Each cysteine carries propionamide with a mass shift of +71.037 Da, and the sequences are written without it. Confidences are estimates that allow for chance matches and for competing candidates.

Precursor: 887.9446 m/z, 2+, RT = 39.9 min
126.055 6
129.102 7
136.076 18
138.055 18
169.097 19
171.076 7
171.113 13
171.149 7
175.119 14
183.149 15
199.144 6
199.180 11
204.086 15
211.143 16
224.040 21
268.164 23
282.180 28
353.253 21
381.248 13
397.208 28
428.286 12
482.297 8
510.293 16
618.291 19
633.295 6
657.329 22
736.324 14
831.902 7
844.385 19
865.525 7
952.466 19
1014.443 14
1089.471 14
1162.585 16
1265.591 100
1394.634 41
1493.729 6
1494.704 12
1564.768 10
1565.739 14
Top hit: LPAVEPTDQAQYLCR
Confidence: highly likely, 90%
Chemical formula: C77H123N21O25S; Precursor mass error: +1.5 ppm; Intensity explained: 58%; Bonds covered: 6 of 14; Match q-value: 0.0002; From protein: Basement membrane-specific heparan sulfate proteoglycan core protein (HSPG2, P98160); Position in protein: 1920-1934; Residues the ladder does not order: L1-P2, P6-D8, Q9-C14
Ion assignments: 1265.591 = y10 | 1394.634 = y11 | 397.208 = internal PAVE | 282.180 = b3 | 268.164 = internal PAV | 353.253 = a4 | 169.097 = internal PA | 952.466 = y7 | 136.076 = immonium Y | 510.293 = b5 | 211.143 = b2 | 183.149 = a2 | 175.119 = y1 | 381.248 = b4 | 171.113 = internal AV | 482.297 = a5 | 633.295 = y10++

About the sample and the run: Source organism: Homo sapiens. Sample details: material: brain tissue, Brodmann area 39; extract: sarkosyl-insoluble fraction; clinical group: progressive supranuclear palsy. Proteins were digested with trypsin. Mass spectrometer Q Exactive HF, fragmentation HCD.